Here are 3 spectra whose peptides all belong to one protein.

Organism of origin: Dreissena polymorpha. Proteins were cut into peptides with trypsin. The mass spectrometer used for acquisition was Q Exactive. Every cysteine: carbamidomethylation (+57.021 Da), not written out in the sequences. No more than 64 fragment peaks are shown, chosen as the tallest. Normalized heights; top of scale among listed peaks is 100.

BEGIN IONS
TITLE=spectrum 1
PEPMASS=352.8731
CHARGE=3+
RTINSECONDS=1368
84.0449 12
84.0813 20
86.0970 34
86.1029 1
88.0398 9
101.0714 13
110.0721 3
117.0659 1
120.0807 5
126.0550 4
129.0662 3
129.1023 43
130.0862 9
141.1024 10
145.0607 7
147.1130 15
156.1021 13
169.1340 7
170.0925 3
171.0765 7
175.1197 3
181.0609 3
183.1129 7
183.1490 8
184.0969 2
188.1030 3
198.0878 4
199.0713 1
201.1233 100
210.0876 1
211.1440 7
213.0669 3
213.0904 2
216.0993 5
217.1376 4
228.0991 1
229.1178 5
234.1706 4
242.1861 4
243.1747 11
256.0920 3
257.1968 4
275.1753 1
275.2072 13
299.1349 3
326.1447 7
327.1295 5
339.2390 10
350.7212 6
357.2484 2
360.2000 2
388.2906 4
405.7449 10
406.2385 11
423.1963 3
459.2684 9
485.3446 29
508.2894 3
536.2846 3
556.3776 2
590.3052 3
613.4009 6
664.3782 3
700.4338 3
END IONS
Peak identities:
mz,ion
84.04,Imm-Q-17
84.08,Imm-K-17
86.10,Imm-L/I
88.04,a1
101.07,Imm-Q
117.07,SG-28 internal
129.07,GA internal
129.10,y1-18
130.09,y1-17
145.06,SG internal
147.11,y1
183.15,PL-28 internal
188.10,QS-28 internal
198.09,QS-18 internal
201.12,a2
211.14,PL internal
216.10,QS internal
229.12,b2
242.19,LK internal
243.17,y4(2+)
257.20,y2-18
275.21,y2
339.24,PLK internal
350.72,y7(2+)
388.29,y3
405.74,y8-18(2+)
406.24,y8-17(2+)
485.34,y4
556.38,y5
613.40,y6
700.43,y7
Candidates: {"DIQSGAPLKK": "99%"}

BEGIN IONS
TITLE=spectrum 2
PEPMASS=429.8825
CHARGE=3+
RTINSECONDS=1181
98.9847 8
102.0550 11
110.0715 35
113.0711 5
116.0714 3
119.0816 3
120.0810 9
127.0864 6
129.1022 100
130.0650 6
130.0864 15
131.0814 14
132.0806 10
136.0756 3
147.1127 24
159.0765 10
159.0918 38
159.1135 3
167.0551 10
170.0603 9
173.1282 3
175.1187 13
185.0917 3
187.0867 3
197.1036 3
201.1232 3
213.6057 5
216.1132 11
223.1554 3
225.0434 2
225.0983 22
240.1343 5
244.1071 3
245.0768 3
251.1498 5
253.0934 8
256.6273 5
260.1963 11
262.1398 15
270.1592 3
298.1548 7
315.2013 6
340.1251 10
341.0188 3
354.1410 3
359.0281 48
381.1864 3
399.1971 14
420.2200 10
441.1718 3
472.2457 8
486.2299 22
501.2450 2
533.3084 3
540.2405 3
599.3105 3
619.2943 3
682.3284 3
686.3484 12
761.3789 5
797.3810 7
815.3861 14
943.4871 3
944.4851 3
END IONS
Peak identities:
mz,ion
102.06,Imm-E
110.07,Imm-H
129.10,y1-18
130.09,y1-17
131.08,a2
147.11,y1
159.08,b2
159.09,Imm-W
262.14,y2
340.13,SHD internal
381.19,y3-18
399.20,y3
472.25,y8(2+)
486.23,y4
501.25,GWKE internal
599.31,y5
686.35,y6
797.38,y7-18
815.39,y7
943.49,y8
944.49,y8+i
Candidates: {"TGWKESISHDK": "99%"}
Likely interfering peptide: SEHSVEDEDLK, 3+, precursor 429.86. Ions: y2 260.20, b3 354.14, b4 441.17, b5 540.24, y5 619.29

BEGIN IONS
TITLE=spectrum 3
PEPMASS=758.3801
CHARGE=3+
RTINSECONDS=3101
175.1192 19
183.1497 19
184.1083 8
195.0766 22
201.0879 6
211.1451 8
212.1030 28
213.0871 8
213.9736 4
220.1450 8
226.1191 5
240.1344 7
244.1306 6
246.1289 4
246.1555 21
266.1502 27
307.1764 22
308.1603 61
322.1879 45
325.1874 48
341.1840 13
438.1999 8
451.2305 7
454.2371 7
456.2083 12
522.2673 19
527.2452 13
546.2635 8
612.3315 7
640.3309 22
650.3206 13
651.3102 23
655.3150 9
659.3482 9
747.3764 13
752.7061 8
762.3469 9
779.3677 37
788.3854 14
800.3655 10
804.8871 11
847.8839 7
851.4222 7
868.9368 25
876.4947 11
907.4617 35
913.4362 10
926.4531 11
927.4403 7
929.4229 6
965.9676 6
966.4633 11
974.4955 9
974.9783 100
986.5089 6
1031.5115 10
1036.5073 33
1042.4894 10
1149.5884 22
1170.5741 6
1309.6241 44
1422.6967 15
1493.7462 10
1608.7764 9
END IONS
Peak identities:
mz,ion
175.12,y1
183.15,PL-28 internal
184.11,a2
195.08,b2-17
201.09,EA internal
211.15,PL internal
212.10,b2
213.09,PD internal
226.12,y3(2+)
244.13,DK internal
307.18,b3-18
308.16,b3-17
322.19,y2
325.19,b3
341.18,PDK internal
451.23,y3
454.24,y7(2+)
456.21,PDKD internal
522.27,y4
527.25,PDKDA internal
640.33,PDKDAI internal
650.32,y16(3+)
651.31,y5
655.32,y10(2+)
747.38,y12(2+)
752.71,p-17(3+)
762.35,y6-17
779.37,y6
804.89,y13(2+)
851.42,b8
868.94,y14(2+)
907.46,y7
926.45,y15(2+)
965.97,y16-18(2+)
966.46,y16-17(2+)
974.98,y16(2+)
1031.51,y17(2+)
1036.51,y8
1149.59,y9
1309.62,y10
1422.70,y11
1493.75,y12
1608.78,y13
Candidates: {"NPLPDKDAICLEKQEAEFR": "99%"}

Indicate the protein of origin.
Thymosin beta (DPMN_113171, A0A9D4KH13).

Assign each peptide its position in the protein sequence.
DIQSGAPLKK (14-23), TGWKESISHDK (64-74), NPLPDKDAICLEKQEAEFR (96-114).

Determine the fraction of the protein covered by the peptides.
Together they cover 40 out of 182 residues (22%).